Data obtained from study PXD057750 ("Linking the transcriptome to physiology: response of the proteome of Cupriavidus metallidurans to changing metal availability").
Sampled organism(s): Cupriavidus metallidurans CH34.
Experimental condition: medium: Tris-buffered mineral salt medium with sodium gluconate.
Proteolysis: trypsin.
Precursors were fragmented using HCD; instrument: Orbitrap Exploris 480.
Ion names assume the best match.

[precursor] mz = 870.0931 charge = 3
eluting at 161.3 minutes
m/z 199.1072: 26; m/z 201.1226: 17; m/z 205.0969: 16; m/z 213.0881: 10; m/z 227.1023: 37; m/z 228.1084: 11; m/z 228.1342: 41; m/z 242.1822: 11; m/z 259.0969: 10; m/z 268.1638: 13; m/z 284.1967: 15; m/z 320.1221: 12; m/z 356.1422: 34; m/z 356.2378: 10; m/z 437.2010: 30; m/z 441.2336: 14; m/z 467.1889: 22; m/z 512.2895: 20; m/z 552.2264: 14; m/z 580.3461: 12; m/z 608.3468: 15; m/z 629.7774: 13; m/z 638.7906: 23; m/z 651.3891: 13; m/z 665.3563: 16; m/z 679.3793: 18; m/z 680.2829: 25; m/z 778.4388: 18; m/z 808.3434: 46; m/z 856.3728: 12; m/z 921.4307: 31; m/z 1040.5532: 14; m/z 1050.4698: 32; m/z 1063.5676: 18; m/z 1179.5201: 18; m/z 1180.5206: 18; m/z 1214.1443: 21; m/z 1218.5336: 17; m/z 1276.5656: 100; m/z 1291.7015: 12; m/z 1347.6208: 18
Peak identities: y3 +MMR at 437.20, y4 +D at 552.23, y5 +Q at 680.28, y6 +Q at 808.34, y7 +I at 921.43, y8 +E at 1050.47, y9 +E at 1179.52, y10 +P at 1276.57, y10^2 at 638.79, b2 +LN at 228.13, b5 +IGN at 512.29, y10-18^2 at 629.78, b6-17 at 608.35, b7-17 at 679.38, b8-17 at 778.44, PE-28 internal at 199.11, FG internal at 205.10, PE internal at 227.10, LAV internal at 284.20, GFD internal at 320.12, PE internal 13C at 228.11, y9 13C at 1180.52
Likeliest peptide: LNIGNLAVFGFDAPEEIQQDMMR (0.99)
Calculated mass: 2607.2461 Da
Explained intensity: 66%
Bond coverage: 10 of 22
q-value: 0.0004
Species: Cupriavidus metallidurans
Measured neutral mass: 2607.257 Da